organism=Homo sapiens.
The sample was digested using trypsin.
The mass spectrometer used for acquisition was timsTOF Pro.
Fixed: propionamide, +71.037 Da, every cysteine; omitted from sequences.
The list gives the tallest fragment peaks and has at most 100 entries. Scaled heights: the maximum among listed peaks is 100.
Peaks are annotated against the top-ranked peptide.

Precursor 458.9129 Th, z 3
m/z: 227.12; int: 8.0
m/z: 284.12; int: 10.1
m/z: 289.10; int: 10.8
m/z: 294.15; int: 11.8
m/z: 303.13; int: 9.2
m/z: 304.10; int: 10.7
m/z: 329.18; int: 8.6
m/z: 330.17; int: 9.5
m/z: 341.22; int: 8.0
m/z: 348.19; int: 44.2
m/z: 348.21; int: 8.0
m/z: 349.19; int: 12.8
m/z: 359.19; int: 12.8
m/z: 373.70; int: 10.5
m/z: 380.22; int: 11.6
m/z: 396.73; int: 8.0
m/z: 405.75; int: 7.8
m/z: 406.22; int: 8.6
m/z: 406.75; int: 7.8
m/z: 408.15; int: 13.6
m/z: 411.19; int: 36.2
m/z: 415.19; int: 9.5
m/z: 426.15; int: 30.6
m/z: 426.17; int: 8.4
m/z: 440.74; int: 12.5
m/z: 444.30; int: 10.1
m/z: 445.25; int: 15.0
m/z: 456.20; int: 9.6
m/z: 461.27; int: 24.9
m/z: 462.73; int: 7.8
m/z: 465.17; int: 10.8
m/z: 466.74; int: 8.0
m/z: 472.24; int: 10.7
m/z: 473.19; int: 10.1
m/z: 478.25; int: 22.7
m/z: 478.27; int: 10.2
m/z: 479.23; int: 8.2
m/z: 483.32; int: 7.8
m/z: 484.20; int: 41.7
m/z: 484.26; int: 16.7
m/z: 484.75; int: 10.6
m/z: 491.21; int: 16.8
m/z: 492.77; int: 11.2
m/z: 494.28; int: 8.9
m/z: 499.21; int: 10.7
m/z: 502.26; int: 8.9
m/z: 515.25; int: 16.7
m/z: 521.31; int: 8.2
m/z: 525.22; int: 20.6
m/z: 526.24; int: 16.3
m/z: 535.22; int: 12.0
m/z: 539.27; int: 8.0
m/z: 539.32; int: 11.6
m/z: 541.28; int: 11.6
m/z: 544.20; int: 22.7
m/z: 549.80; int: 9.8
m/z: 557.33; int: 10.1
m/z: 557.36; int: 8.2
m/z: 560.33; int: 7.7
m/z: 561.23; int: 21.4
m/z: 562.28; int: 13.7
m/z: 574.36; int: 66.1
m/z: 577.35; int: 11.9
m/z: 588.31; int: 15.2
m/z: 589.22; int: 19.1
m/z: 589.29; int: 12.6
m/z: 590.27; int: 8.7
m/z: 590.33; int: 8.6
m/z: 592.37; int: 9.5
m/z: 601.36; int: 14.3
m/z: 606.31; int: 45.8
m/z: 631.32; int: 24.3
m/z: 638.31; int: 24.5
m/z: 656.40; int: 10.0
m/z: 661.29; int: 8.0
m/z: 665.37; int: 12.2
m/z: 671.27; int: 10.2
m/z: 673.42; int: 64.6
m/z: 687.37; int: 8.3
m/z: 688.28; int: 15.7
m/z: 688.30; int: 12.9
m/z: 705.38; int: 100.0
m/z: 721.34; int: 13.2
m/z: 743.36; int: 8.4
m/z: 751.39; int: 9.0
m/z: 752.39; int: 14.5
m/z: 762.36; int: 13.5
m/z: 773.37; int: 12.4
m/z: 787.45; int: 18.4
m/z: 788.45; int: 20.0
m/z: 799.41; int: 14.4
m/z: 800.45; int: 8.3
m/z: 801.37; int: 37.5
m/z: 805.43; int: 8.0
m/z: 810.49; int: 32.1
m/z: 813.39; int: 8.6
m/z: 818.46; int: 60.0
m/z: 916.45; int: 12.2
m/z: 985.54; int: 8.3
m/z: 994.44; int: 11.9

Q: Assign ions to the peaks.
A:
348.19 → y3
461.27 → y4
574.36 → y5
673.42 → y6
810.49 → y7
405.75 → y7++
492.77 → y8++
549.80 → y9++
631.32 → y10++
801.37 → b6
330.17 → y3-H2O
557.33 → y5-NH3
656.40 → y6-NH3
484.26 → y8-NH3++
541.28 → y9-NH3++
341.22 → internal LLN
426.15 → internal NCH
589.22 → internal YNCH

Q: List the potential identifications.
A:
- IYNCHVLLNSK, probability 99%

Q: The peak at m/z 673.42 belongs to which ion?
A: m/z 673.42 corresponds to y6, i.e. the last 6 residues (VLLNSK), charge 1+.

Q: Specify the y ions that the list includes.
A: y3, y4, y5, y6, y7, y8, y9 and y10.

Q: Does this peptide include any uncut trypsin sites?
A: Missed sites: 0.